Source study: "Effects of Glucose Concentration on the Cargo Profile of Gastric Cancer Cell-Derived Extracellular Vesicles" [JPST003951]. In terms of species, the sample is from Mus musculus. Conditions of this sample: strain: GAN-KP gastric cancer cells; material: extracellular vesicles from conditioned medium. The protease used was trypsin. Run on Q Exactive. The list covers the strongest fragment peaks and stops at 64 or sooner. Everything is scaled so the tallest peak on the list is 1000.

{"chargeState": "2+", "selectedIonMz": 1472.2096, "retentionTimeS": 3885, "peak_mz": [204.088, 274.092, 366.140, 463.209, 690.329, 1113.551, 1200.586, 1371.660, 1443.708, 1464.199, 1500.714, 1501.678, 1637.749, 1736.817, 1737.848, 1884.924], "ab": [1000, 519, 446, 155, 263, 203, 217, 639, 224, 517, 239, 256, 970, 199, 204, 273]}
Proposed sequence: LLSSLTGSWDFVHEGNSYFINLC[Carbamidomethyl]QR (0.90)
Formula: C132H195N35O40S
Calculated mass: 2942.4021 Da
Cleavages seen: 8 of 24
Source protein: Cation-independent mannose-6-phosphate receptor (Igf2r, Q07113)
Annotated peaks:
463.209  y3+
690.329  y5+
1113.551  y8+
1200.586  y9+
1371.660  y11+
1443.708  b13+
1500.714  y12+
1637.749  y13+
1736.817  y14+